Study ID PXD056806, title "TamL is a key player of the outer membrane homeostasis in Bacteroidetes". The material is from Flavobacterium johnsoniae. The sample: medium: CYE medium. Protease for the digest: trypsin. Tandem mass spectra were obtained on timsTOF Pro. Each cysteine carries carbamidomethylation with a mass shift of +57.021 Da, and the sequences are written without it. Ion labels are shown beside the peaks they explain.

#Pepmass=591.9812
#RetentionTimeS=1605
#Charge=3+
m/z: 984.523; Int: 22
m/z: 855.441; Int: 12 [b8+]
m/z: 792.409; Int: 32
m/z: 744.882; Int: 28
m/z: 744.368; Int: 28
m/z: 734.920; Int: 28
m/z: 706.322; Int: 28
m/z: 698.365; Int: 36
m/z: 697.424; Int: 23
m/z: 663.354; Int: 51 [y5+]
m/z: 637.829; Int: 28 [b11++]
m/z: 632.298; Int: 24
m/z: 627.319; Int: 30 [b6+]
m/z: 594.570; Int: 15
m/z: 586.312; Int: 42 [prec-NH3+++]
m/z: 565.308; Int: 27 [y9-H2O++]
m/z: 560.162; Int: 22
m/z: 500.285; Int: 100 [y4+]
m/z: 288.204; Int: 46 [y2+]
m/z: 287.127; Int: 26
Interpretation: TGQRPSIDKQYPDLR - 90%
Mods: none
Error: +2.7 ppm
Share of listed intensity explained: 52%
Bonds covered: 5 of 14
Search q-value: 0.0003
Observed mass: 1772.922 Da
Stretches of unproven order: T1-S6, I7-D8, K9-Q10, P12-D13, L14-R15